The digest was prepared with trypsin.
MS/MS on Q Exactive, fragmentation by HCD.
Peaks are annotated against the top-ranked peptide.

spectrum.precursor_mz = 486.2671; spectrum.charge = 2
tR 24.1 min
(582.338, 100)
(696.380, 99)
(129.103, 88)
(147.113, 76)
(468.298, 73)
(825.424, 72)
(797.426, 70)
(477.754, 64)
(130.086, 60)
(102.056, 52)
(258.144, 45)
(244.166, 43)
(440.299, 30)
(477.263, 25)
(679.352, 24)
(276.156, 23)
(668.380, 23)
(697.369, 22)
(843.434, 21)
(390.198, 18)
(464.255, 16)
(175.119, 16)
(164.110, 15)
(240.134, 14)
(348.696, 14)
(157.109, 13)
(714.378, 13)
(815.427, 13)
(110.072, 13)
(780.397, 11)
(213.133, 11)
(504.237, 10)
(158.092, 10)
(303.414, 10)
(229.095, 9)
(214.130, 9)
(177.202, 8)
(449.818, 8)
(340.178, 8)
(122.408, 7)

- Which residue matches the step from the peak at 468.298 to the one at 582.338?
  The spacing of 114.040 matches asparagine (N), whose residue mass is 114.043.

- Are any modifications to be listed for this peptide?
  No modifications to list.

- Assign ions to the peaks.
  147.113: y(1), 276.156: y(2), 390.198: y(3), 504.237: y(4), 714.378: y(6), 815.427: y(7), 468.298: b(4), 582.338: b(5), 696.380: b(6), 348.696: b(6) 2+, 825.424: b(7), 129.103: y(1)-H2O, 130.086: y(1)-NH3, 258.144: y(2)-H2O, 797.426: y(7)-H2O, 679.352: b(6)-NH3, 340.178: b(6)-NH3 2+, 440.299: a(4), 477.263: p-H2O 2+, 477.754: p-NH3 2+, 229.095: NN internal, 102.056: imm. E

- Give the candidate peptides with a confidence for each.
  RTPINNEK
Posterior probability: 99%

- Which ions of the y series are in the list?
  y1, y2, y3, y4, y6 and y7.